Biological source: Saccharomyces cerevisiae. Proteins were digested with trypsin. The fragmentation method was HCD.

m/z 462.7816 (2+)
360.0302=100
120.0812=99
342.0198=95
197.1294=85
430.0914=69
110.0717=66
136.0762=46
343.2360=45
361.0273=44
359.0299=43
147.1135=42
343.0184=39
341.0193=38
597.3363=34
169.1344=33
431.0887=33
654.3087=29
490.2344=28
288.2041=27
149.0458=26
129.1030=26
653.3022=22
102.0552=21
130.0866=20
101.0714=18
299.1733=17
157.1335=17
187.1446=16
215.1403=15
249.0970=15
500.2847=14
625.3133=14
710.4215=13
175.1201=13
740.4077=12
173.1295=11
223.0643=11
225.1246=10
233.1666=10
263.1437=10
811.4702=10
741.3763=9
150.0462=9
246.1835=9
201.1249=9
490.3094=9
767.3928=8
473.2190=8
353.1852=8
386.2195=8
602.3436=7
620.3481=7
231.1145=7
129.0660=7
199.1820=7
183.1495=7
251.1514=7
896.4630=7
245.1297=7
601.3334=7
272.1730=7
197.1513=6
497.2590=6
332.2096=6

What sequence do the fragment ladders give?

The precursor ion at m/z 462.7816 carries charge 2+, so its neutral mass is 923.549 Da.

Take water plus a proton (19.018) as the start and read the y series from the C-terminus:
y1 175.1201: +156.1023 = R
y2 288.2041: +113.0840 = L/I
y4 500.2847: +212.0806 = a gap (could be D + P, in either order)
y5 597.3363: +97.0516 = P
y6 710.4215: +113.0852 = L/I
y7 811.4702: +101.0487 = T
Subtract the last y ion from the whole peptide (MH+): 113.09 = L/I

That gives LTLP[gap 212.0806]LR; these steps do not settle the rest. Mass does not tell L from I, so L stands for either.

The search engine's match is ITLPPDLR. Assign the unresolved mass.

The gap of 212.0806 is PD, calculated 212.080.
Whole peptide: calculated 923.544 Da, measured 923.549.

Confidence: confident, 99%
Explained peaks:
175.1201  y1+
187.1446  a2+
197.1294  b2-H2O+
215.1403  b2+
288.2041  y2+
299.1733  y5++
500.2847  y4+
597.3363  y5+
710.4215  y6+
811.4702  y7+